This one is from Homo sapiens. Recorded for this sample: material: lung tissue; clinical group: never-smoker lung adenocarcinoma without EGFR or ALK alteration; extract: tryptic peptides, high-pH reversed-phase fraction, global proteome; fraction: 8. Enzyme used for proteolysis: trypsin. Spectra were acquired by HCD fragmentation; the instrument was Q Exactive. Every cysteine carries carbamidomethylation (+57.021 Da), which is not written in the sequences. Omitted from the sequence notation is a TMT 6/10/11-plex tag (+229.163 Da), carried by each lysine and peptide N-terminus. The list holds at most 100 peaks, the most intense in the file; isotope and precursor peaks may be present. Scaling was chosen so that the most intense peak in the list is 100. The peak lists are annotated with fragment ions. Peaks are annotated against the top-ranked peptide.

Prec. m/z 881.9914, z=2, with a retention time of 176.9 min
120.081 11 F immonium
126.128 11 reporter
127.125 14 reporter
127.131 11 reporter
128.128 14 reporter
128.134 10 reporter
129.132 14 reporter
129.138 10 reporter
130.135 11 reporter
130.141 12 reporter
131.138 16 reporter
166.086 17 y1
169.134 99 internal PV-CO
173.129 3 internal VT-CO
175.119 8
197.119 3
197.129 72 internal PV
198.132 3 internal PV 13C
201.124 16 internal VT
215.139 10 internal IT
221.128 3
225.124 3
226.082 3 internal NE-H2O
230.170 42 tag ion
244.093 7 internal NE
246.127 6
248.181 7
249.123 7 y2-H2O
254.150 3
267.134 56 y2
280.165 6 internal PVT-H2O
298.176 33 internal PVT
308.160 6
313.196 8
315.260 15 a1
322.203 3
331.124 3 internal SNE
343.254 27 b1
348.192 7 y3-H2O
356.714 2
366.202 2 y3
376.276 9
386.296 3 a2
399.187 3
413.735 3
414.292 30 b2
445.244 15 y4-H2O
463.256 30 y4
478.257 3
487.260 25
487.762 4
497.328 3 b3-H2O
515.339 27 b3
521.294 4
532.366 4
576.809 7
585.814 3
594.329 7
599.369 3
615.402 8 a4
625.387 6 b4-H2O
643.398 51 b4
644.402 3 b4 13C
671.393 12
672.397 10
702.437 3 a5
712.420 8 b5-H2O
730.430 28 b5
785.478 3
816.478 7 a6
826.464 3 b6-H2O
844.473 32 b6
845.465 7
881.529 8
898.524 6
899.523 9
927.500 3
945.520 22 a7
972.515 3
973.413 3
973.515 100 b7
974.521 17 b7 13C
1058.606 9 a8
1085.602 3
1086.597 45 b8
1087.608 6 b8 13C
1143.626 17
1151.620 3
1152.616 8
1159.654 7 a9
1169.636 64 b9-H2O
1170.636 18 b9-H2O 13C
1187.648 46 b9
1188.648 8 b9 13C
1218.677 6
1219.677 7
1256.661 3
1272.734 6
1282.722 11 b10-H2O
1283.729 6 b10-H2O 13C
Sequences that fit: {"LATQSNEITIPVTF": "confident"}
Modifications: only the fixed ones
Mass error: -1.9 ppm
Explained intensity: 83%
Protein: Heat shock protein beta-1 (HSPB1, P04792)
Position in protein: 172-185
Organism: Homo sapiens
Precursor neutral mass: 1761.968 Da
Residues whose order the peaks leave open: none